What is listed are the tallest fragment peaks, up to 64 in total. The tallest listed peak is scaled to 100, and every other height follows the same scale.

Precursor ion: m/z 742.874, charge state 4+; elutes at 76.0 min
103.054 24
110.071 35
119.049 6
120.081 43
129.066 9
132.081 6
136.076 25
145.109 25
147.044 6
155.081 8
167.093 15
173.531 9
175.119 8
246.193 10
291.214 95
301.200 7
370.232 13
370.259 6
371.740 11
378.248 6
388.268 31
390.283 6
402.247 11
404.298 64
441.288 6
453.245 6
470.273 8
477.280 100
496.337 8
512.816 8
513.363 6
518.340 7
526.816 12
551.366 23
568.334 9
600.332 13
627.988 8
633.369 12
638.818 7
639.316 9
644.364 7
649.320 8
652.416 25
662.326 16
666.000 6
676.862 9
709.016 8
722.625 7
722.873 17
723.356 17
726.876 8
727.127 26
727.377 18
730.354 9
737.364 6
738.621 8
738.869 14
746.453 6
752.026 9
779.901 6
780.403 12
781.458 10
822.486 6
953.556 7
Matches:
1. (itraq4)-LVRPEVDVM(ox)C(pam)TAFHDNEETFLK(itraq4) (fair)
Labelled peaks: 477.280 is b7++, 291.214 is y1+, 404.298 is y2+, 120.081 is immonium F, 110.071 is immonium H, 652.416 is y4+, 145.109 is intact tag, 551.366 is y3+, 738.869 is y11-H2O++, 600.332 is b9++, 370.232 is b5++, 526.816 is b8++, 781.458 is y5+, 639.316 is y9++ iso1, 738.621 is prec-NH3++++, 496.337 is b3-NH3+, 726.876 is prec-CH4SO++++, 953.556 is b7+, 638.818 is y9++, 513.363 is b3+

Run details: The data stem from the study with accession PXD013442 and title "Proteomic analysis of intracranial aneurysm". Sample source (organism): Homo sapiens. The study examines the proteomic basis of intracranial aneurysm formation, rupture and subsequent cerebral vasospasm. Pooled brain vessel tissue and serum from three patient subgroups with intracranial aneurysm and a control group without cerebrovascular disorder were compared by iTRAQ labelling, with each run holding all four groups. Sample details: material: brain vessel tissue; groups in itraq mix: control and three intracranial aneurysm subgroups (pooled). Protease: trypsin. MS2 spectra: HCD, acquired on LTQ Orbitrap.